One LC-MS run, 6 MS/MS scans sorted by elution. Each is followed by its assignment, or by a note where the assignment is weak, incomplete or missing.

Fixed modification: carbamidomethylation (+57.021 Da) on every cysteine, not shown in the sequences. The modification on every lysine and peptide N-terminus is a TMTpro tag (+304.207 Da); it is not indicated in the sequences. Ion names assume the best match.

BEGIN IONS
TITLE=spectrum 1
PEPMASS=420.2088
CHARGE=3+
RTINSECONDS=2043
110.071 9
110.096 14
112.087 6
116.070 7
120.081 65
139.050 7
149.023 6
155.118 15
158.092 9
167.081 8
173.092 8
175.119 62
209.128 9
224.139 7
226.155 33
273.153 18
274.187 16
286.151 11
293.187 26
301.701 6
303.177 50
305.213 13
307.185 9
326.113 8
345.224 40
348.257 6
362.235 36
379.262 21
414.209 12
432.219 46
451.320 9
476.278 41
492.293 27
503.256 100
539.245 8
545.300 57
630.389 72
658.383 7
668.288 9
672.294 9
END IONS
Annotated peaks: y1 at 175.12, y2 at 303.18, y3 at 432.22, y4 at 503.26, b1 at 362.24, b2 at 476.28, y1-NH3 at 158.09, y2-NH3 at 286.15, b3-H3PO4 at 545.30, b4-H3PO4 at 658.38, precursor-H2O^3 at 414.21, immonium R-NH3 at 112.09, intact tag at 305.21
Candidate sequences:
* GNS(ph)LAEQR | 99%
PTMs: phosphorylation on S3
Elemental formula: C42[13C]7H85N14[15N]2O20P
Calculated mass: 1257.6039 Da
Mass error: +0.5 ppm
Cleavages seen: 6 of 7
Residues whose order the peaks leave open: S3-L4

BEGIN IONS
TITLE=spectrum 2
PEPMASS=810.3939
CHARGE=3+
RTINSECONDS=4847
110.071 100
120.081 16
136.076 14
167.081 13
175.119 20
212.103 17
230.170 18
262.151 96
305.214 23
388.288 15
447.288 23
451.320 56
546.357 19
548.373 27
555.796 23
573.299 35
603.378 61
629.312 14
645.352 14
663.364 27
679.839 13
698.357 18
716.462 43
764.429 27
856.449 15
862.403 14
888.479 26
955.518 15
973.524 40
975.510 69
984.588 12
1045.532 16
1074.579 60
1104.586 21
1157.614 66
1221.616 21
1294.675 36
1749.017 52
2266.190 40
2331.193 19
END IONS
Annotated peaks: y1 at 175.12, y2 at 262.15, y5 at 573.30, y8 at 888.48, y9 at 975.51, y10 at 1074.58, y11 at 1221.62, y12^2 at 679.84, y11-CH4SO at 1157.61, y12-CH4SO at 1294.68, b4-H3PO4 at 663.36, b7-H3PO4 at 973.52, b8-H3PO4^2 at 555.80, b9-H3PO4^2 at 629.31, int. PN at 212.10, immonium H at 110.07, intact tag at 305.21
Candidate sequences:
* STS(ph)TPNVHM(ox)VSTTLPVDSR | 35%
* S(ph)TSTPNVHM(ox)VSTTLPVDSR | 30%
* STST(ph)PNVHM(ox)VSTTLPVDSR | 20%
* ST(ph)STPNVHM(ox)VSTTLPVDSR | 15%
Same sequence; the site is what is uncertain.

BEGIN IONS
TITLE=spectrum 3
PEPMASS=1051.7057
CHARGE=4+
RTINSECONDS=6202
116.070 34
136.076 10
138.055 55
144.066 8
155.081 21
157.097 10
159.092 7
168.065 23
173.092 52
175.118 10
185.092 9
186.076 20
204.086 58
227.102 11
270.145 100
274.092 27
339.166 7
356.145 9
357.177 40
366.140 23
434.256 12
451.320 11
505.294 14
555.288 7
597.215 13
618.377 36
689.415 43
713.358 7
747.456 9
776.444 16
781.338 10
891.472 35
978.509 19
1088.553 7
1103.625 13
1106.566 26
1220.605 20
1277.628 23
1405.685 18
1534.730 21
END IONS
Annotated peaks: y1 at 116.07, y2 at 173.09, y3 at 270.15, y4 at 357.18, b1 at 434.26, b2 at 505.29, b3 at 618.38, b4 at 689.42, b5 at 776.44, b6 at 891.47, b7 at 978.51, b8 at 1106.57, b9 at 1220.61, b10 at 1277.63, b11 at 1405.69, b12 at 1534.73, y2-H2O at 155.08, y4-H2O at 339.17, b8-H2O at 1088.55, int. SP-CO at 157.10, int. SP at 185.09, int. PE at 227.10, int. PEE at 356.15
Candidate sequences:
* EALASDSQNGQEQGSCPEEGSDIALEDS(ph)ATDTAVSPGP | 25%
* EALASDSQNGQEQGSCPEEGS(ph)DIALEDSATDTAVSPGP | 20%
* EALASDSQNGQEQGS(ph)CPEEGSDIALEDSATDTAVSPGP | 15%
* EALASDSQNGQEQGSCPEEGSDIALEDSAT(ph)DTAVSPGP | 10%
Same sequence; the site is what is uncertain.

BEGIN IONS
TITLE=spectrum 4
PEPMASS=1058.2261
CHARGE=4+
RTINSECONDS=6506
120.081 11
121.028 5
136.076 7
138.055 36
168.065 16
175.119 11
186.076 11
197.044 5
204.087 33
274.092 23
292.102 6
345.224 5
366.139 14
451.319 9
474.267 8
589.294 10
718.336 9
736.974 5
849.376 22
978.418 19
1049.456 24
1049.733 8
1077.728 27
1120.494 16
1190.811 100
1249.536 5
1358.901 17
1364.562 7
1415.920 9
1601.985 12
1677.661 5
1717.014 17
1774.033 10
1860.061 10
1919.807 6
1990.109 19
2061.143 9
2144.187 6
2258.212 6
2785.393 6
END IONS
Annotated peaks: y1 at 175.12, y3 at 345.22, y4 at 474.27, y5 at 589.29, y6 at 718.34, y7 at 849.38, y8 at 978.42, y9 at 1049.46, y10 at 1120.49, y11 at 1249.54, y12 at 1364.56, b5 at 1077.73, b6 at 1190.81, b8 at 1358.90, b9 at 1415.92, b10^2 at 736.97, b11 at 1601.99, y15-H3PO4 at 1677.66, b18-H3PO4 at 2258.21, a5 at 1049.73
Candidate sequences:
* KLGGLLPAGGENGSEAT(ph)DVS(ph)DEDEAAEMEDEAVR | 50%
* KLGGLLPAGGENGS(ph)EATDVS(ph)DEDEAAEMEDEAVR | 50%
Same sequence; the site is what is uncertain.

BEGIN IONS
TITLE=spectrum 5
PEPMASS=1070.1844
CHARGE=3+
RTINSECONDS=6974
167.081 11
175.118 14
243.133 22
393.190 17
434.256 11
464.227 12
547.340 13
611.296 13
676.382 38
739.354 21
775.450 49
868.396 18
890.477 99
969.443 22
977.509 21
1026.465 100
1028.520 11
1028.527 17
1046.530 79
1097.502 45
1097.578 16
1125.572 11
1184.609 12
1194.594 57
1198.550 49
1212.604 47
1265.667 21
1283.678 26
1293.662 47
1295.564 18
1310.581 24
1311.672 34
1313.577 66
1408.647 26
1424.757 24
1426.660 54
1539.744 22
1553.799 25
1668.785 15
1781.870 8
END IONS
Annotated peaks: y1 at 175.12, y3 at 393.19, y4 at 464.23, y5 at 611.30, y6 at 739.35, y7 at 868.40, y8 at 969.44, y9 at 1026.47, y10 at 1097.50, y11 at 1198.55, y12 at 1313.58, y13 at 1426.66, y14 at 1539.74, y15 at 1668.79, y16 at 1781.87, b1 at 434.26, b2 at 547.34, b3 at 676.38, b4 at 775.45, b5 at 890.48, b6 at 977.51, y12-H2O at 1295.56, y13-H2O at 1408.65, b7-H3PO4 at 1046.53, b9-H2O at 1310.58, int. IE at 243.13
Candidate sequences:
* EIEVDSS(ph)PSVLEILDTAGTEQFASMR | 95%
PTMs: phosphorylation on S7
Elemental formula: C128[13C]7H220N31[15N]2O52PS
Calculated mass: 3207.5219 Da
Mass error: +3.0 ppm
Cleavages seen: 21 of 25
Residues whose order the peaks leave open: S7-V10, S24-M25

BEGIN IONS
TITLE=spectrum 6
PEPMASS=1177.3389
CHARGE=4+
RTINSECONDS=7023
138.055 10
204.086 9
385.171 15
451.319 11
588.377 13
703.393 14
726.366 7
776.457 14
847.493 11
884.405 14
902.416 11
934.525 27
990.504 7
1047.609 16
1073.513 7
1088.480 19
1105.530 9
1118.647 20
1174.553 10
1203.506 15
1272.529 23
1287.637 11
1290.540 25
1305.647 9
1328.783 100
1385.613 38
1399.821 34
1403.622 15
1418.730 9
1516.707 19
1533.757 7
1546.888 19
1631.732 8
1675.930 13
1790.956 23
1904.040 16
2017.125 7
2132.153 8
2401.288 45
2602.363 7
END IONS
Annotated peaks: y1 at 451.32, y2 at 588.38, y4 at 776.46, y5 at 847.49, y6 at 934.53, y7 at 1047.61, y8 at 1118.65, y10 at 1328.78, y11 at 1399.82, y12 at 1546.89, y13 at 1675.93, y14 at 1790.96, y15 at 1904.04, y16 at 2017.13, y17 at 2132.15, y20 at 2401.29, y22 at 2602.36, b5 at 902.42, b7 at 1088.48, b8 at 1203.51, b9 at 1290.54, b10 at 1403.62, b11 at 1516.71, b12 at 1631.73, b4-H3PO4 at 703.39, b5-H2O at 884.41, b7-H3PO4 at 990.50, b8-H3PO4 at 1105.53, b9-H2O at 1272.53, b10-H3PO4 at 1305.65, b10-H2O at 1385.61, b11-H3PO4 at 1418.73, b12-H3PO4 at 1533.76, int. PTAD at 385.17
Candidate sequences:
* T(ph)DSLTGEDSLLDCSLLSNPTADLLDEFAPIALSASTHK | 65%
* TDS(ph)LTGEDSLLDCSLLSNPTADLLDEFAPIALSASTHK | 35%
Same sequence; the site is what is uncertain.

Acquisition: The sample analysed here came from Rattus norvegicus. Conditions of this sample: material: hippocampus; time: young adult (8 weeks old at start); extract: phosphopeptide enrichment; tmt mix: ethanol gavage and water gavage rats; fraction: 3. Proteins were proteolysed with trypsin. Instrument: Q Exactive HF.